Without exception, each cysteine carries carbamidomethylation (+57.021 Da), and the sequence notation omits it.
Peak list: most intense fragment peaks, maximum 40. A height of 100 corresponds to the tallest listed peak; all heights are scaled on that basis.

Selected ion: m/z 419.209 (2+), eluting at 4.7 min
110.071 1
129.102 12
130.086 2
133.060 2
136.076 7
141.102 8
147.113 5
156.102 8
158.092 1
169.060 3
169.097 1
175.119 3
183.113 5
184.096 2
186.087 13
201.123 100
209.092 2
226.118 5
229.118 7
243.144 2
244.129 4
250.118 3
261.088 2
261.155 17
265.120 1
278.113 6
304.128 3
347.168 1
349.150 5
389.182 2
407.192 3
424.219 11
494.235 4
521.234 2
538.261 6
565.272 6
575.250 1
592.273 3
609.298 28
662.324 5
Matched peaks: y(1) +K at 147.113, y(2) +N at 261.155, y(3) +Y at 424.219, y(4) +N at 538.261, y(5) +A at 609.298, b(2) +DI at 229.118, y(1)-H2O at 129.102, y(1)-NH3 at 130.086, y(2)-H2O at 243.144, y(2)-NH3 at 244.129, y(3)-NH3 at 407.192, y(4)-NH3 at 521.234, y(5)-NH3 at 592.273, a(2) at 201.123, internal AN-CO at 158.092, internal AN at 186.087, internal NY-CO at 250.118, internal NY at 278.113, internal ANY at 349.150, imm. Y at 136.076
Peptide matches:
1. DIANYNK (very strong)
Modified residues: none | Elemental formula: C36H56N10O13 | Monoisotopic mass: 836.4028 Da | Intensity explained: 78% | Bond coverage: 5 of 6 | Measured neutral mass: 836.403 Da

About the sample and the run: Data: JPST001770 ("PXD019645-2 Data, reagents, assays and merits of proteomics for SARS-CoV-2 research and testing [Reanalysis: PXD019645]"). Cell line proteomes, deep-scale with peptide fractionation; LC-MS/MS on an Orbitrap Fusion Lumos; reanalysed with MaxQuant. The protease used was trypsin. Instrument for these spectra: Orbitrap Fusion Lumos.